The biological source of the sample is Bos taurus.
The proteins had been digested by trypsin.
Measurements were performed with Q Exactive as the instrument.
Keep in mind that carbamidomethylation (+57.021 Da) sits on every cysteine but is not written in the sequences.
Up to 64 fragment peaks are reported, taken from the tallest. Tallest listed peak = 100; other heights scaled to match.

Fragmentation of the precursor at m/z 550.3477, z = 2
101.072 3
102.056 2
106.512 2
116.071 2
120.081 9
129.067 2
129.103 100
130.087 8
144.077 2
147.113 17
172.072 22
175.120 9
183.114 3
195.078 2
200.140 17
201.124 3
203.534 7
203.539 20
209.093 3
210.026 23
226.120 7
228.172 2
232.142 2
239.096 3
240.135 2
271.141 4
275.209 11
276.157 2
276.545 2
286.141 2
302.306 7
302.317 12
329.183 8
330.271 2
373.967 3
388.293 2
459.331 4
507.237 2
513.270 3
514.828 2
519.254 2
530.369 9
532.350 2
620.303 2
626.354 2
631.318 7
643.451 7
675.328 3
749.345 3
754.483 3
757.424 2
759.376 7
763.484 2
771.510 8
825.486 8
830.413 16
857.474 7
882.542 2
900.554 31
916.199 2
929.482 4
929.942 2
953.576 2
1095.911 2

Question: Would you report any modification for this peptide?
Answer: No modifications to list.

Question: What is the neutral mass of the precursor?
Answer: Take the m/z, subtract 1.00728, multiply what remains by 2, and you get 1098.681 Da.

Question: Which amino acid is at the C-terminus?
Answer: K (lysine).

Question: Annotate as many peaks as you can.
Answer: y1 +K 147.113 | y2 +K 275.209 | y3 +L 388.293 | y4 +A 459.331 | y5 +A 530.369 | y6 +L 643.451 | y7 +Q 771.510 | y8 +E 900.554 | y9²⁺ +K 514.828 | b2 +AK 200.140 | b3 +E 329.183 | b8 825.486 | b9 +K 953.576 | y1-H2O 129.103 | y1-NH3 130.087 | y7-NH3 754.483 | y8-H2O 882.542 | b2-NH3 183.114 | imm. Q 101.072 | imm. E 102.056

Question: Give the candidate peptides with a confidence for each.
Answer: AKEQLAALKK (almost certain)

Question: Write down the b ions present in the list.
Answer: b2, b3, b8 and b9.